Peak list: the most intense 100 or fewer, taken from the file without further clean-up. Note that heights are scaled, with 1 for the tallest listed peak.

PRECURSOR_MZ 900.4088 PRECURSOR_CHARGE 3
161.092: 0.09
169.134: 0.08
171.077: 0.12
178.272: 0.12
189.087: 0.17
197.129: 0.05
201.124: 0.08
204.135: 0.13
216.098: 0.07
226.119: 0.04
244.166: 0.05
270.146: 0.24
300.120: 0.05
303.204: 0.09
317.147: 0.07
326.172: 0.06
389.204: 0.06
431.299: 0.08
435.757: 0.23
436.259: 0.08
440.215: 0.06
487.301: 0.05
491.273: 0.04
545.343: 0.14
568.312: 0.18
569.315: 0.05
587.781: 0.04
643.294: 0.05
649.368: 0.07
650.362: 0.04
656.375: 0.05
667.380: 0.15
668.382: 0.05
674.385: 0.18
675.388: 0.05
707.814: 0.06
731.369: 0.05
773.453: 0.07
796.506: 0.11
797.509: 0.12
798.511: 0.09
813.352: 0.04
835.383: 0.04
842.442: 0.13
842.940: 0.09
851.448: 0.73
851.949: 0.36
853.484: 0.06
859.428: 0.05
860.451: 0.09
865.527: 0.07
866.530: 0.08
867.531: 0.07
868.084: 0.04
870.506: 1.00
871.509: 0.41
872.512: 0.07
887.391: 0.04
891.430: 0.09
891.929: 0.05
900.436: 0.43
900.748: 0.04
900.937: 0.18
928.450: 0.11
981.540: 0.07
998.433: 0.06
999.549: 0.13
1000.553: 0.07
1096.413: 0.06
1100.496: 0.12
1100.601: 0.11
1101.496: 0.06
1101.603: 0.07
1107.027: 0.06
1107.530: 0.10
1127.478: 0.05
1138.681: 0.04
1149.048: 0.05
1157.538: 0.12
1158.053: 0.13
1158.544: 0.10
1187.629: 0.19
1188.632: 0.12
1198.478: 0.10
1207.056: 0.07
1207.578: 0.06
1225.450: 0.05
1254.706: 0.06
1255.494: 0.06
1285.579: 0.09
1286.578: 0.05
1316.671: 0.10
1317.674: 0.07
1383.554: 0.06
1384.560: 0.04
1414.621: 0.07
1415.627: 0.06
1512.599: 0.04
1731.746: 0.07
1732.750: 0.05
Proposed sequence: STVTGERQS[Phospho]GDGQESTEPVENKVGK
Match confidence: 99%
PTMs: phosphorylation on S9
Formula: C105H176N33O48P
Backbone bonds with an ion: 17 of 24
What each peak is: 870.506 = y8, 871.509 = y8 iso1, 270.146 = b3-H2O, 435.757 = y8++, 1187.629 = y11, 568.312 = int(PVENK), 674.385 = y6, 189.087 = b2, 667.380 = int(PVENKV), 545.343 = y5, 204.135 = y2, 999.549 = y9, 171.077 = b2-H2O, 1100.496 = b11-H3PO4, 1188.632 = y11 iso1, 928.450 = b9-H3PO4, 1100.601 = y10, 1316.671 = y12, 1198.478 = b11, 1107.530 = y21-H3PO4++ iso1, 303.204 = y3, 1285.579 = b13-H3PO4, 161.092 = a2, 436.259 = y8++ iso1, 201.124 = int(TV), 431.299 = y4, 169.134 = int(PV-CO), 1101.603 = y10 iso1, 1414.621 = b14-H3PO4, 773.453 = y7, 872.512 = y8 iso2, 1000.553 = y9 iso1, 981.540 = y9-H2O, 1317.674 = y12 iso1, 1731.746 = b17-H3PO4, 440.215 = int(PVEN), 1107.027 = y21-H3PO4++, 389.204 = b4, 1255.494 = b12, 1415.627 = b14-H3PO4 iso1, 326.172 = int(EPV), 1383.554 = b13, 1101.496 = b11-H3PO4 iso1, 707.814 = b14-H3PO4++, 853.484 = y8-NH3, 675.388 = y6 iso1, 1286.578 = b13-H3PO4 iso1, 731.369 = b7, 1732.750 = b17-H3PO4 iso1, 859.428 = b8, 197.129 = int(PV), 668.382 = int(PVENKV) iso1, 656.375 = y6-H2O, 643.294 = b13-H3PO4++, 569.315 = int(PVENK) iso1, 1384.560 = b13 iso1, 491.273 = y9-H2O++, 1512.599 = b14

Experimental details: Organisms in this study: Saccharomyces cerevisiae and Homo sapiens. The sample: extract: phosphopeptides (Fe(III)-IMAC enrichment). The peptides were measured on Orbitrap Fusion Lumos.